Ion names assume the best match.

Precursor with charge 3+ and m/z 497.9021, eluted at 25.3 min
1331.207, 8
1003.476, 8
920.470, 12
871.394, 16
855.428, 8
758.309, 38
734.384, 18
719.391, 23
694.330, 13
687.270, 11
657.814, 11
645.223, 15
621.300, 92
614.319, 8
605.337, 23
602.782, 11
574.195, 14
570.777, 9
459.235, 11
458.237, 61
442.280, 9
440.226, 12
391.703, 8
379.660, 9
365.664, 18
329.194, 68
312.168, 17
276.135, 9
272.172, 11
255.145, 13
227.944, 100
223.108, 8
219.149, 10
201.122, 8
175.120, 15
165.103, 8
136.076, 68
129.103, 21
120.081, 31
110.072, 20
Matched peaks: [(110.072, "imm(H)"), (136.076, "imm(Y)"), (165.103, "y3^2"), (175.120, "y1"), (201.122, "b2"), (255.145, "y2-17"), (272.172, "y2"), (312.168, "y3-17"), (329.194, "y3"), (379.660, "b7^2"), (440.226, "y4-18"), (458.237, "y4"), (570.777, "y10-64^2"), (602.782, "y10^2"), (621.300, "y5"), (687.270, "b6"), (734.384, "y6"), (758.309, "b7"), (871.394, "b8")]
Interpretation: LSSHM(ox)DALYQ(deam)GPR, 98%
Chemical formula: C63H98N18O22S; Precursor error: +1.4 ppm; Explained intensity: 58%; Bond coverage: 9 of 12; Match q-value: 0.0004

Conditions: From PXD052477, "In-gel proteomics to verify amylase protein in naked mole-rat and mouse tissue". The study covers Mus musculus and Heterocephalus glaber. Conditions of this sample: extract: in-gel tryptic digest. Digest: trypsin. Fragmentation by HCD; spectra measured on Orbitrap Exploris 480.